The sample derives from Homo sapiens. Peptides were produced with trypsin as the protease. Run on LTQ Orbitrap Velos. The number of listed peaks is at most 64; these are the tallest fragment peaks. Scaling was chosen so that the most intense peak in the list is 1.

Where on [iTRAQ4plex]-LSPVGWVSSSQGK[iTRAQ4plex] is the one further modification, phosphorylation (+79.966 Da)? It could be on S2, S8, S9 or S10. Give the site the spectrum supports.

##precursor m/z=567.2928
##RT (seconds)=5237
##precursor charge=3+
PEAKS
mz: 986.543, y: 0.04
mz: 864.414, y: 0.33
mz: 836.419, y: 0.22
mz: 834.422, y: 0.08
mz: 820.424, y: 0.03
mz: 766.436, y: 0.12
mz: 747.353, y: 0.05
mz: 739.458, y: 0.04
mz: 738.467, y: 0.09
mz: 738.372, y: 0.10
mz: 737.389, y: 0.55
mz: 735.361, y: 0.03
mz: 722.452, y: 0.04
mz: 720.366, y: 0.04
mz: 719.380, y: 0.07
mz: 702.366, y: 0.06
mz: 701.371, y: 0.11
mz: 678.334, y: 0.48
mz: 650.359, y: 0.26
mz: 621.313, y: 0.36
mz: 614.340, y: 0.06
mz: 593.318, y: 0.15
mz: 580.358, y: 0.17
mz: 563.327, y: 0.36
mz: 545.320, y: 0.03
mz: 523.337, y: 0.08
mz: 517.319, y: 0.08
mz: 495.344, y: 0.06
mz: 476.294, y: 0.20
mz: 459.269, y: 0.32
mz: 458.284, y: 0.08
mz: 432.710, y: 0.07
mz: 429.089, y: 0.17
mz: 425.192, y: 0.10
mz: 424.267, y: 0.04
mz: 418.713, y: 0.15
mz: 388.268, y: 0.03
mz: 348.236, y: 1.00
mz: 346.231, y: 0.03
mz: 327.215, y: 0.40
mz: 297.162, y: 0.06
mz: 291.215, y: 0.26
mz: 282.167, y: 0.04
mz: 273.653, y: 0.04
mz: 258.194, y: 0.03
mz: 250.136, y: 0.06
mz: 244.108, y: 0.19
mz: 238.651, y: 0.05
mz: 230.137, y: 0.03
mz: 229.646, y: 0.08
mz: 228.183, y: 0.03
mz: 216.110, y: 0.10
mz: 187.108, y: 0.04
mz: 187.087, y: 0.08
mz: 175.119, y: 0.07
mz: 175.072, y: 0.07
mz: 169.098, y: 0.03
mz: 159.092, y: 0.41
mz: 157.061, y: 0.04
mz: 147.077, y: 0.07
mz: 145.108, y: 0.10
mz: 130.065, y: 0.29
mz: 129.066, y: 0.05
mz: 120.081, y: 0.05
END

[iTRAQ4plex]-LS[Phospho]PVGWVSSSQGK[iTRAQ4plex], modified at S2. S2 fits b4 at 621.313, y6 at 737.389 and b6 at 864.414; the alternative, S8, fails to. A modification at S2 accounts for b4 at 621.313, y6 at 737.389 and b6 at 864.414, whereas one at S9 does not. The modification must be on S2, not on S10, to fit y4 at 563.327, b4 at 621.313 and y6 at 737.389.

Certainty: 99%
Peak identities: [(291.215, "y1"), (348.236, "y2"), (476.294, "y3"), (238.651, "y3^2"), (563.327, "y4"), (282.167, "y4^2"), (650.359, "y5"), (737.389, "y6"), (258.194, "b1"), (425.192, "b2"), (621.313, "b4"), (678.334, "b5"), (864.414, "b6"), (458.284, "y3-H2O"), (459.269, "y3-NH3"), (230.137, "y3-NH3^2"), (545.320, "y4-H2O"), (273.653, "y4-NH3^2"), (719.380, "y6-H2O"), (720.366, "y6-NH3"), (327.215, "b2-H3PO4"), (424.267, "b3-H3PO4"), (523.337, "b4-H3PO4"), (580.358, "b5-H3PO4"), (766.436, "b6-H3PO4"), (593.318, "a4"), (836.419, "a6"), (147.077, "int. SS-CO"), (157.061, "int. SS-H2O"), (169.098, "int. VS-H2O"), (175.072, "int. SS"), (187.108, "int. VS"), (216.110, "int. GW-CO"), (244.108, "int. GW"), (159.092, "immonium W"), (145.108, "whole tag")]